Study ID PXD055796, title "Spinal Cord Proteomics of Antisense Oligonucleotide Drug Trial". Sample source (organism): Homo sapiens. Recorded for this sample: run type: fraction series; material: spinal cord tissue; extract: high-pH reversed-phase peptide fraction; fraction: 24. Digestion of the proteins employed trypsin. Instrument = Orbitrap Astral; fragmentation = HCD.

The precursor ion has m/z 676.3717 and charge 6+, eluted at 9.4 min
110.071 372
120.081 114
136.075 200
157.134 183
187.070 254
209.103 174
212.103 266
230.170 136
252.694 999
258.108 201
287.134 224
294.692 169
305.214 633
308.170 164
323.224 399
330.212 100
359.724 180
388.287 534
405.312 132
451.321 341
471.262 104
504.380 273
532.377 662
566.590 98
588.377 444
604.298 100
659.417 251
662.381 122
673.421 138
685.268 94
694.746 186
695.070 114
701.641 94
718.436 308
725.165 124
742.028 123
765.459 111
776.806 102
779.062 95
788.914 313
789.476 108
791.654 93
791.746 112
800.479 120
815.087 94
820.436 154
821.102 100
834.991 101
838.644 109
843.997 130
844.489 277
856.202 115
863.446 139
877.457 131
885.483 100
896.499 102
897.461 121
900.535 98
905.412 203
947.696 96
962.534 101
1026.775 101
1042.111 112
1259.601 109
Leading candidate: (tmtpro)-K(tmtpro)VADALTNAVAHVDDM(ox)PNALSALSDLHAHK(tmtpro) (weak, 60%)
Precursor neutral mass: 4052.187 Da
Labelled peaks:
110.071 372 immonium H
120.081 114 ?
136.075 200 ?
157.134 183 ?
187.070 254 ?
209.103 174 ?
212.103 266 ?
230.170 136 ?
252.694 999 ?
258.108 201 ?
287.134 224 ?
294.692 169 y2^2
305.214 633 intact tag
308.170 164 ?
323.224 399 ?
330.212 100 y3^2
359.724 180 ?
388.287 534 ?
405.312 132 ?
451.321 341 y1
471.262 104 ?
504.380 273 ?
532.377 662 ?
566.590 98 ?
588.377 444 y2
604.298 100 ?
659.417 251 y3
662.381 122 ?
673.421 138 ?
685.268 94 ?
694.746 186 ?
695.070 114 ?
701.641 94 ?
718.436 308 ?
725.165 124 ?
742.028 123 ?
765.459 111 ?
776.806 102 ?
779.062 95 ?
788.914 313 ?
789.476 108 ?
791.654 93 ?
791.746 112 ?
800.479 120 ?
815.087 94 ?
820.436 154 ?
821.102 100 ?
834.991 101 ?
838.644 109 ?
843.997 130 ?
844.489 277 ?
856.202 115 ?
863.446 139 ?
877.457 131 ?
885.483 100 ?
896.499 102 ?
897.461 121 ?
900.535 98 b12^2
905.412 203 ?
947.696 96 ?
962.534 101 ?
1026.775 101 ?
1042.111 112 ?
1259.601 109 ?